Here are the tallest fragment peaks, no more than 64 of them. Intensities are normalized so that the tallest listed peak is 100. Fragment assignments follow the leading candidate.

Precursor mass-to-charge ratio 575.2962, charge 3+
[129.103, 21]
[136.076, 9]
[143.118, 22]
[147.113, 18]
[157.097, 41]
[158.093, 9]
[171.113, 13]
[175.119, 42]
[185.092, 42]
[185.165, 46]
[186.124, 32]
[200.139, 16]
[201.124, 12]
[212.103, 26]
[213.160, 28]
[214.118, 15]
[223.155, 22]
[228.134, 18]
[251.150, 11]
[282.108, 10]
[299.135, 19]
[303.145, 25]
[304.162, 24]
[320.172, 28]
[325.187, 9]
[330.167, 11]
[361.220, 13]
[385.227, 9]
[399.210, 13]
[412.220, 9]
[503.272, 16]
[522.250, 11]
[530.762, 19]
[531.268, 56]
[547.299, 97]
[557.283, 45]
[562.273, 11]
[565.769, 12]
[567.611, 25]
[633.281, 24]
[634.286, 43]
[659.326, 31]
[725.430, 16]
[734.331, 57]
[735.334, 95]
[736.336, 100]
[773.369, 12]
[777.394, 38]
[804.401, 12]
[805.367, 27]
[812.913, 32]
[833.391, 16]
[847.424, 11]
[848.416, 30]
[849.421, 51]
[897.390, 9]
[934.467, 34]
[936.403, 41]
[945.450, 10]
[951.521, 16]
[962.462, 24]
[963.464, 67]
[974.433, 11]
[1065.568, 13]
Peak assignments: y1 at 175.119 | y13^2 at 777.394 | y14^2 at 812.913 | y5 at 659.326 | a2 at 143.118 | b9 at 951.521 | b7 at 725.430 | b2 at 171.113 | b10 at 1065.568 | y3 at 399.210 | y14-17^2 at 804.401 | y6 at 773.369 | y5^2 at 330.167 | y4 at 562.273 | y1-17 at 158.093 | immonium Y at 136.076
Proposed peptide: VATSRPLPENPYHSR - probable
Modified residues: none
Chemical formula: C75H118N24O23
Error: -7.8 ppm
Protein match: NADH dehydrogenase [ubiquinone] 1 alpha subcomplex subunit 8 (NDUFA8, A0A671XTE8)
Position in protein: 131-145
Species: Sparus aurata
Precursor neutral mass: 1722.867 Da
Order taken from the database: T3-L7, P8-E9, H13-S14

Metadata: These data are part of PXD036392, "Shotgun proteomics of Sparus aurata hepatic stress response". Sample: Sparus aurata. Recorded for this sample: material: liver; trial: overcrowding; time: 54 days. The proteins had been digested by trypsin. Note that the instrument was Q Exactive.